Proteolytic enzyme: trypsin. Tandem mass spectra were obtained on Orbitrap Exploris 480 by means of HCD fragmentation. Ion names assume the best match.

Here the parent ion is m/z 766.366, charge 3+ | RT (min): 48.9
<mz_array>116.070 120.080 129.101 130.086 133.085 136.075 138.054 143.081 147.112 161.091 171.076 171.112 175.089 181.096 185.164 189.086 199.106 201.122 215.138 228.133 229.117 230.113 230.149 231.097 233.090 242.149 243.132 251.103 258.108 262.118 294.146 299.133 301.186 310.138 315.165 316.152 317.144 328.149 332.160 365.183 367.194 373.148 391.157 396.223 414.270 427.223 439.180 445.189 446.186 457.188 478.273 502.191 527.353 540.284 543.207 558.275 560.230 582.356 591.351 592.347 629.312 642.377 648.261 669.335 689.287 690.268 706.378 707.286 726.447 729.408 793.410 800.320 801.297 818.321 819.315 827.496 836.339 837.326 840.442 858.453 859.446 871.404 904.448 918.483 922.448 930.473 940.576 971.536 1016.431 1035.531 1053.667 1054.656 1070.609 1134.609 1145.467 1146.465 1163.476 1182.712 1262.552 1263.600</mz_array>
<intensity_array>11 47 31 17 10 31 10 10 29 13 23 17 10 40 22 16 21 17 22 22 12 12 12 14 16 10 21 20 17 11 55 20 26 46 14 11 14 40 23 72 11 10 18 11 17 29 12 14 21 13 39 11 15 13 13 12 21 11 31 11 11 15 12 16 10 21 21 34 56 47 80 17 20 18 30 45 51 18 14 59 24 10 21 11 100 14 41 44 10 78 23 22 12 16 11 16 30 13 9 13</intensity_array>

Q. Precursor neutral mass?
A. Neutral mass: 2296.076 Da; formula: (m/z − 1.00728) × 3.

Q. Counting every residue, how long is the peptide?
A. Peptide length = 20 residues.

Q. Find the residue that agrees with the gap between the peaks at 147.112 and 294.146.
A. The interval measures 147.034 and matches methionine (M) with oxidation, residue mass 147.035.

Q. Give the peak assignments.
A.
147.112: y1 +K
294.146: y2 +M[Oxidation]
365.183: y3 +A
478.273: y4 +L
591.351: y5 +L
706.378: y6 +D
793.410: y7 +S
922.448: y8 +E
1035.531: y9 +I
1134.609: y10 +V
189.086: b2 +ST
317.144: b3 +Q
446.186: b4 +E
560.230: b5 +N
707.286: b6 +F
836.339: b7 +E
1163.476: b10 +PTE
1262.552: b11 +V
129.101: y1-H2O
130.086: y1-NH3
230.149: y2-CH4SO
301.186: y3-CH4SO
414.270: y4-CH4SO
527.353: y5-CH4SO
642.377: y6-CH4SO
729.408: y7-CH4SO
858.453: y8-CH4SO
904.448: y8-H2O
971.536: y9-CH4SO
1070.609: y10-CH4SO
171.076: b2-H2O
299.133: b3-H2O
543.207: b5-NH3
689.287: b6-H2O
690.268: b6-NH3
818.321: b7-H2O
819.315: b7-NH3
1016.431: b9-H2O
1145.467: b10-H2O
1146.465: b10-NH3
161.091: a2
171.112: internal PT-CO
181.096: internal PT-H2O
199.106: internal PT
201.122: internal EV-CO
215.138: internal IE-CO
229.117: internal EV
230.113: internal TQ
231.097: internal TE
243.132: internal IE
258.108: internal QE
262.118: internal NF
310.138: internal EPT-H2O
328.149: internal EPT
332.160: internal LAM[Oxidation]
373.148: internal ENF-H2O
391.157: internal ENF
445.189: internal IESD
457.188: internal EPTE
120.080: imm. F

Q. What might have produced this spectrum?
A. STQENFEPTEVIESDLLAM[Oxidation]K
Reliability: high, 99%
Alternative assignments: none
Further peaks fit a co-eluting peptide: YSVQLLTPANLLAK (2+), giving b2 251.103, y7 726.447, y8 827.496, y9 940.576, y10 1053.667